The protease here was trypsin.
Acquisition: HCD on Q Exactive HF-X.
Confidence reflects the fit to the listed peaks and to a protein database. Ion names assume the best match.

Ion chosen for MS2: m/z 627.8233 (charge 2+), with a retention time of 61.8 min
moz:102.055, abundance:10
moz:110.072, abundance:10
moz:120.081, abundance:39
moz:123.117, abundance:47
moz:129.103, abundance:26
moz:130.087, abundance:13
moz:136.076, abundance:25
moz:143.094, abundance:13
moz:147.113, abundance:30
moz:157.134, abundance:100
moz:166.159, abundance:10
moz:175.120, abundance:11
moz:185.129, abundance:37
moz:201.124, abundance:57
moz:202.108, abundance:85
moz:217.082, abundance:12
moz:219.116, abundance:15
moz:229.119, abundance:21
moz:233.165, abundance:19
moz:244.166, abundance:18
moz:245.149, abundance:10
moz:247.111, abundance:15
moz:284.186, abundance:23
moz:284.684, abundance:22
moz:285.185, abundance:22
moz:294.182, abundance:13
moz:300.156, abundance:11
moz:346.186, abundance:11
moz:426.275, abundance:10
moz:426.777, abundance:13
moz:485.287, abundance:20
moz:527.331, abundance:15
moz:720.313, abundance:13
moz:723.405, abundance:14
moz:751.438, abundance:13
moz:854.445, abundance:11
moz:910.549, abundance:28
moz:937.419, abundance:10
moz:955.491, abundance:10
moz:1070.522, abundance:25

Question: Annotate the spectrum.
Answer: {"y1": 147.11, "y6": 723.41, "y7": 854.45, "y8": 955.49, "y9": 1070.52, "b2": 185.13, "b3": 300.16, "y1-H2O": 129.10, "y1-NH3": 130.09, "a2": 157.13, "F immonium": 120.08}

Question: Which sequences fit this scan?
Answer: ALDTMNFTTIK - 0.99

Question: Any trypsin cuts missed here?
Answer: The peptide contains none.